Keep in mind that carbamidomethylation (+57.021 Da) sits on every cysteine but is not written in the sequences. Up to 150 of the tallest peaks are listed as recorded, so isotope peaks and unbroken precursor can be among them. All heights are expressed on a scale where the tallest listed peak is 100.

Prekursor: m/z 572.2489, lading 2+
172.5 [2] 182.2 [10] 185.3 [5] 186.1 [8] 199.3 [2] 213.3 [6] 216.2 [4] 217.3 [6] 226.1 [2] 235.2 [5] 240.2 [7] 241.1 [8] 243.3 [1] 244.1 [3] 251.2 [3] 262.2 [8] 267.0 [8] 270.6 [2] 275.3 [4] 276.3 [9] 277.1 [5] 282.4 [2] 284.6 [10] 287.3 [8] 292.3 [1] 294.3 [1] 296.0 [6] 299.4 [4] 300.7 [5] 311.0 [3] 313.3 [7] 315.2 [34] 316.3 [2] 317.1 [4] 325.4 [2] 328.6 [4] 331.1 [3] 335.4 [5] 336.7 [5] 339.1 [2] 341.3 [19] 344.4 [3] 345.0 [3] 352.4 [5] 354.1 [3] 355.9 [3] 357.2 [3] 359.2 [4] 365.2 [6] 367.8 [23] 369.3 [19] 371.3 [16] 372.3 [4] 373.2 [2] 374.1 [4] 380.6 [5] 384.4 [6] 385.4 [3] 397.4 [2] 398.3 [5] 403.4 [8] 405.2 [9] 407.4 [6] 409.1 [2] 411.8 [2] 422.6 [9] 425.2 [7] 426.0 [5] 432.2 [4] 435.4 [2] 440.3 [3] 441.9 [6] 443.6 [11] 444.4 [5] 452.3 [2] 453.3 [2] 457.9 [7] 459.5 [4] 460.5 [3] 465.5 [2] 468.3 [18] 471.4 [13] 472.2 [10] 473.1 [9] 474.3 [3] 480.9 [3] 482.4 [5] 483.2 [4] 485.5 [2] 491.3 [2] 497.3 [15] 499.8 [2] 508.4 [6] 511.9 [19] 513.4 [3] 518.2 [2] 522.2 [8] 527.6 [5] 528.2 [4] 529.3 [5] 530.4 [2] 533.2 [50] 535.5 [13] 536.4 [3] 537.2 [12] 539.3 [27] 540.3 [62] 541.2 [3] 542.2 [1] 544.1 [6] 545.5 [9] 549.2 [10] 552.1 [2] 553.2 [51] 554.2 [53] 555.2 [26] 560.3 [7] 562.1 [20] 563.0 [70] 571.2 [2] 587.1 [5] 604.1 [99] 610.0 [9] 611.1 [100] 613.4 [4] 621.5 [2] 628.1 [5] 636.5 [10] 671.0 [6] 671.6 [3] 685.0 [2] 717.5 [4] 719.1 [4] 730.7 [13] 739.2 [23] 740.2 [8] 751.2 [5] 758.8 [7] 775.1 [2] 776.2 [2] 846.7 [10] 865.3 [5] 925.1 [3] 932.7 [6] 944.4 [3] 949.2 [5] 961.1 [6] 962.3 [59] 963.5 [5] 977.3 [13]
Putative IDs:
1. AFWQAN[Deamidated]GWY [0.98]
Molecular formula: C57H66N12O14; Theoretical neutral mass: 1142.4821 Da; Explained intensity: 35%; Cleavages seen: 6 of 8; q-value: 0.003; Precursor neutral mass: 1142.483 Da
Fragment ions:
  182.2 y1
  540.3 y4
  611.1 y5
  739.2 y6
  405.2 b3
  533.2 b4
  604.1 b5
  719.1 b6
  776.2 b7
  962.3 b8
  587.1 b5-NH3
  563.0 parent-H2O^2
  541.2 y4 isotope
  740.2 y6 isotope

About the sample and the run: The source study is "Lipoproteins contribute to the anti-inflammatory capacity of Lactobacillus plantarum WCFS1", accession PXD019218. The sample under study is from Lactiplantibacillus plantarum WCFS1. The peptides result from digestion with trypsin. Recorded with CID fragmentation (instrument: LTQ Orbitrap). Fragment masses are of low resolution, good to about 0.5 m/z.